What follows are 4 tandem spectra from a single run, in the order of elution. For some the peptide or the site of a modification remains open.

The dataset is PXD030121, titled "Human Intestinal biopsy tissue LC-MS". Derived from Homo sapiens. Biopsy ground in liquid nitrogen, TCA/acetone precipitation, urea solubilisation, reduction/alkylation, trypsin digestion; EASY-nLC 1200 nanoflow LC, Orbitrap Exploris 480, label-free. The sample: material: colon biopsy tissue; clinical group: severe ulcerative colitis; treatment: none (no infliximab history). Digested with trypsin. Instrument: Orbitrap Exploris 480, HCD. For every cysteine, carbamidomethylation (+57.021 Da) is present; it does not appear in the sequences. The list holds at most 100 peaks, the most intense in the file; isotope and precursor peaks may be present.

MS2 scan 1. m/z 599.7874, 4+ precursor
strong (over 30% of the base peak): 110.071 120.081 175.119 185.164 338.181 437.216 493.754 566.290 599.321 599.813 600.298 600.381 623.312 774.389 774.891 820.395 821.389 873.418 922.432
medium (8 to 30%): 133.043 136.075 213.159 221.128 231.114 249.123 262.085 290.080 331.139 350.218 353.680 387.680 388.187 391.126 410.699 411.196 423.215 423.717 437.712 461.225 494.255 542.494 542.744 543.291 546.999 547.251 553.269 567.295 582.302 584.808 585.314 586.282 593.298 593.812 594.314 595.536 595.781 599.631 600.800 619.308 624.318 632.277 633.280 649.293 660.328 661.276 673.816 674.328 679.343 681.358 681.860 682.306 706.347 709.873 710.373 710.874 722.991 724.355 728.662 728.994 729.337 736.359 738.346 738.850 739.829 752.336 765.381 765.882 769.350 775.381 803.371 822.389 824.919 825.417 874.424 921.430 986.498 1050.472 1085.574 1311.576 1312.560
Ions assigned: y(1) 175.12, y(2) 338.18, y(4) 566.29, y(5) 623.31, y(6) 706.35, y(6)^2 353.68, y(7) 820.40, y(7)^2 410.70, y(8) 921.43, y(8)^2 461.23, y(9) 1050.47, y(11) 1311.58, y(19)^3 728.66, b(2) 213.16, b(3) 350.22, b(6) 679.34, b(7) 736.36, b(8) 873.42, b(8)^2 437.22, b(9) 986.50, b(9)^2 493.75, b(10) 1085.57, b(10)^2 543.29, b(11)^2 593.81, b(12)^2 673.82, b(13)^2 738.35, y(7)-17 803.37, b(11)-18^2 584.81, b(13)-18^2 729.34, a(2) 185.16, precursor-17^4 595.54, int TC 262.09, int CE 290.08, int TCE 391.13, imm. H 110.07, imm. C(cam) 133.04, imm. Y 136.08, b(9)^2 isotope 494.26, y(4) isotope 567.30, b(11)-18^2 isotope 585.31, b(11)^2 isotope 594.31, precursor-17^4 isotope 595.78, y(5) isotope 624.32, y(19)^3 isotope 728.99, b(13)^2 isotope 738.85, b(8) isotope 874.42, y(8) isotope 922.43
Possible sequences: {"VLHEAEGHIVTCETNT(-h2o)GEVYR": "good"}
Mods: dehydration on T16
Bond coverage: 16 of 20

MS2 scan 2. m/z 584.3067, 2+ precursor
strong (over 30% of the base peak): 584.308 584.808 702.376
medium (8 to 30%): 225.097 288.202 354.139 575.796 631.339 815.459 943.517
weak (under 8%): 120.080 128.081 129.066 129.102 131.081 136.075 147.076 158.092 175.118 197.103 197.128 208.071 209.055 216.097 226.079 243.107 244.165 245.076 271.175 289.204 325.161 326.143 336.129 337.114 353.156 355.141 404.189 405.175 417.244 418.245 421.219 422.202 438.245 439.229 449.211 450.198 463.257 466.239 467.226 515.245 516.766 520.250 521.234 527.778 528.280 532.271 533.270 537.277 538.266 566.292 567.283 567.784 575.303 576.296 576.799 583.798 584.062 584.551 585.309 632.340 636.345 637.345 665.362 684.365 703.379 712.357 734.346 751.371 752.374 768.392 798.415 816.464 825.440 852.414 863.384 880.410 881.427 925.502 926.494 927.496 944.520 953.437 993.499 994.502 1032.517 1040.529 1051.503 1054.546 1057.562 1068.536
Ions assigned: none
Possible sequences: no reliable match

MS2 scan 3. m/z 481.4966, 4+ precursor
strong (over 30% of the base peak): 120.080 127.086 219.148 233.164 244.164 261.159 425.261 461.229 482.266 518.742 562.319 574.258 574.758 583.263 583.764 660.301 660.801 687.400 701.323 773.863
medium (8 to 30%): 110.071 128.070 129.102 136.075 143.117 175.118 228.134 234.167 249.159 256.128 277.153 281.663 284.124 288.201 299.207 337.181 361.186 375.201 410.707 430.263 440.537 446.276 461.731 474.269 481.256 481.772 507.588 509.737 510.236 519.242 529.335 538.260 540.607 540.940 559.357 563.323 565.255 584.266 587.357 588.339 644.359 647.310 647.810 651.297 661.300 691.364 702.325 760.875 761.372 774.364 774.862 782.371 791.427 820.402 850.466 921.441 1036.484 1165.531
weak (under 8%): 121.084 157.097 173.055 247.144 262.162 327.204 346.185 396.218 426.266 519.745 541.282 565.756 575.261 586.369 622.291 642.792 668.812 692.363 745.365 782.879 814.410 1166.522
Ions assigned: y(1) 175.12, y(2) 288.20, y(3) 425.26, y(4) 562.32, y(4)^2 281.66, y(5) 691.36, y(5)^2 346.19, y(6) 820.40, y(6)^2 410.71, y(7) 921.44, y(7)^2 461.23, y(8) 1036.48, y(8)^2 518.74, y(9) 1165.53, y(9)^2 583.26, y(10)^2 668.81, y(13)^2 782.37, b(2) 261.16, b(5) 474.27, b(6) 587.36, y(5)-18^2 337.18, y(8)-18^2 509.74, y(9)-18^2 574.26, y(10)-17^2 660.30, y(13)-17^2 773.86, a(2) 233.16, a(5) 446.28, a(6) 559.36, int VG-28 129.10, int VG 157.10, int FV-28 219.15, int GGI 228.13, int FV 247.14, int VGGI 327.20, int FVGG 361.19, imm. H 110.07, imm. F 120.08, imm. F isotope 121.08, a(2) isotope 234.17, b(2) isotope 262.16, y(3) isotope 426.27, y(7)^2 isotope 461.73, y(8)-18^2 isotope 510.24, y(8)^2 isotope 519.24, y(8)^2 2nd isotope 519.75, y(4) isotope 563.32, y(9)-18^2 isotope 574.76, y(9)-18^2 2nd isotope 575.26, y(9)^2 isotope 583.76, y(9)^2 2nd isotope 584.27, y(10)-17^2 isotope 660.80, y(10)-17^2 2nd isotope 661.30, y(5) isotope 692.36, y(13)-17^2 isotope 774.36, y(13)-17^2 2nd isotope 774.86, y(13)^2 isotope 782.88
Possible sequences: {"IFVGGIK(carb)EDTEEHHLR": "tentative", "LFVGGIK(carb)EDTEEHHLR": "tentative"}
The sequence fits with Ile and with Leu.

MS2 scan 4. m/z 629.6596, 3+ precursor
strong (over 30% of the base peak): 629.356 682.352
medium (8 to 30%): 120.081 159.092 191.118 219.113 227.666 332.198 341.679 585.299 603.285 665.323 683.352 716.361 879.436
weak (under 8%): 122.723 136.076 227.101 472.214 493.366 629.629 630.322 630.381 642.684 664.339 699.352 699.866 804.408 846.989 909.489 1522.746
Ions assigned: y(5) 472.21, y(6) 585.30, y(7) 682.35, y(7)^2 341.68, y(9) 909.49, y(13)^2 699.35, b(2) 219.11, b(3) 332.20, b(7) 716.36, y(7)-17 665.32, a(2) 191.12, int PE 227.10, imm. F 120.08, imm. Y 136.08, y(7) isotope 683.35
Possible sequences: {"AFLASPEYVNLPIN(-nh3)GNGK": "speculative", "AFLASPEYVNLPINGN(-nh3)GK": "speculative"}
Localization is not certain.